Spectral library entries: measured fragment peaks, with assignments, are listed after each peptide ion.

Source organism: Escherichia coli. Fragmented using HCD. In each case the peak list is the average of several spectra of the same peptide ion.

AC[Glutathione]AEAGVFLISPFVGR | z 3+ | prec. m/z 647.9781
"136.08","0.221";
"147.11","0.067";
"159.09","0.077";
"169.13","0.063";
"173.13","0.111" "int IS-CO";
"175.12","0.171" "y1";
"183.15","0.193";
"185.17","0.108";
"186.12","0.123";
"187.15","0.087";
"197.13","0.071";
"199.18","0.110" "int LI-CO";
"200.14","0.129";
"201.12","0.212" "int IS";
"211.15","0.162";
"212.10","0.101";
"213.12","0.223";
"214.12","0.058";
"215.14","0.107";
"217.14","0.138";
"226.12","0.090";
"227.10","0.057";
"227.18","0.065" "int LI";
"228.14","0.088" "int AGV";
"229.12","0.093";
"229.16","0.142";
"230.11","0.100";
"232.14","0.075" "y2";
"233.17","0.124" "int FL-CO";
"234.12","0.051";
"244.13","0.150";
"245.11","0.374";
"261.16","0.097" "int FL";
"263.14","0.186";
"288.17","0.203" "y5++";
"308.20","0.049";
"331.21","0.068" "y3";
"331.69","0.054" "y6++";
"333.19","0.109";
"337.22","0.049";
"355.16","0.102";
"360.19","0.448";
"365.22","0.049";
"419.15","0.154";
"478.28","0.130" "y4";
"575.33","0.727" "y5";
"579.35","0.070";
"644.35","0.073" "y6-H2O";
"645.35","0.053" "y6-H2O iso1";
"662.36","1.000" "y6";
"733.23","0.049" "b5-H2O";
"775.45","0.732" "y7";
"778.29","0.050";
"808.26","0.055" "b6";
"823.48","0.100";
"832.30","0.081";
"888.54","0.216" "y8";
"907.33","0.205" "b7";
"925.35","0.051";
"979.37","0.063";
"1035.61","0.122" "y9";
"1054.40","0.197" "b8";
"1067.57","0.071";
"1167.49","0.081" "b9"
ID confidence: almost certain

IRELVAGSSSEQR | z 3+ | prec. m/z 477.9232
"101.07","0.163" "Imm-Q";
"102.06","0.428" "Imm-E";
"110.07","0.411";
"113.07","0.245";
"115.09","0.106";
"116.07","0.101";
"120.08","0.247";
"124.04","0.128";
"129.07","0.112";
"129.10","1.000";
"130.09","0.228";
"136.08","0.092";
"143.08","0.089";
"145.06","0.285";
"147.08","0.127";
"147.11","0.205";
"161.07","0.142";
"173.06","0.206";
"175.12","0.190" "y1";
"183.15","0.100";
"199.11","0.100";
"209.10","0.243";
"217.12","0.100";
"222.12","0.077";
"230.08","0.076";
"235.12","0.125";
"242.67","0.123";
"244.13","0.106";
"244.17","0.085";
"245.11","0.117";
"266.12","0.096";
"275.21","0.110";
"292.20","0.142";
"303.18","0.239" "y2";
"314.17","0.126";
"329.15","0.079";
"363.18","0.074";
"366.67","0.080" "y7-H2O++";
"399.24","0.079" "b3";
"421.24","0.325";
"432.22","0.131" "y3";
"459.33","0.106";
"469.26","0.132";
"484.32","0.081" "a4";
"493.25","0.077";
"509.24","0.123";
"512.32","0.422" "b4";
"519.25","0.390" "y4";
"552.80","0.188";
"583.39","0.143" "a5";
"606.28","0.289" "y5";
"611.39","0.444" "b5";
"622.31","0.125";
"630.84","0.186";
"682.43","0.120" "b6";
"693.32","0.154" "y6";
"739.45","0.138" "b7";
"750.35","0.300";
"766.38","0.117";
"803.36","0.084" "y8-H2O";
"808.47","0.082" "b8-H2O";
"821.38","0.078" "y8";
"889.47","0.130";
"950.68","0.085"
ID confidence: almost certain